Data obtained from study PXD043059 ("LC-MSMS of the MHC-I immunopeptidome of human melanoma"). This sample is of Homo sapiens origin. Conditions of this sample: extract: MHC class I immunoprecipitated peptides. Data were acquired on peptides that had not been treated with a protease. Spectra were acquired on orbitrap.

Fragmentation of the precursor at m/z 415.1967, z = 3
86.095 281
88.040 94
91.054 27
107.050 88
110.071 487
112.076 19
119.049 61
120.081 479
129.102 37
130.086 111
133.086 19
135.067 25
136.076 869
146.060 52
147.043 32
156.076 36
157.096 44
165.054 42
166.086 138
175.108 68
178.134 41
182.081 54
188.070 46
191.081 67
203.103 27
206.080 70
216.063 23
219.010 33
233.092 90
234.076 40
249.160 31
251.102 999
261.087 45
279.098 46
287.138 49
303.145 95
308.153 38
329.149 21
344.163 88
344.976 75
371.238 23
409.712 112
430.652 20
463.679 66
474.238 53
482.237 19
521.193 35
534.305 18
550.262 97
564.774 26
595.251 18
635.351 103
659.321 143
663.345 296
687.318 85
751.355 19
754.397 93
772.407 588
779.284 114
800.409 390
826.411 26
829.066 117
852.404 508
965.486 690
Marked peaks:
m/z 166.09: y(1) +F
m/z 303.15: y(2) +H
m/z 595.25: y(4) +YE
m/z 751.36: y(5) +R
m/z 852.40: y(6) +T
m/z 965.49: y(7) +L
m/z 564.77: y(8)^2 +Y
m/z 279.10: b(2) +DY
m/z 474.24: y(7)-18^2
m/z 261.09: b(2)-18
m/z 88.04: a(1)
m/z 251.10: a(2)
m/z 371.24: LTR internal
m/z 534.31: YLTR internal
m/z 550.26: TRYE internal
m/z 86.10: immonium L/I
m/z 110.07: immonium H
m/z 120.08: immonium F
m/z 136.08: immonium Y
Leading candidate: DYLTRYEHF - 0.99
Intensity explained: 58%
Backbone bonds with an ion: 7 of 8
Neutral mass: 1242.568 Da
Stretches of unproven order: Y6-E7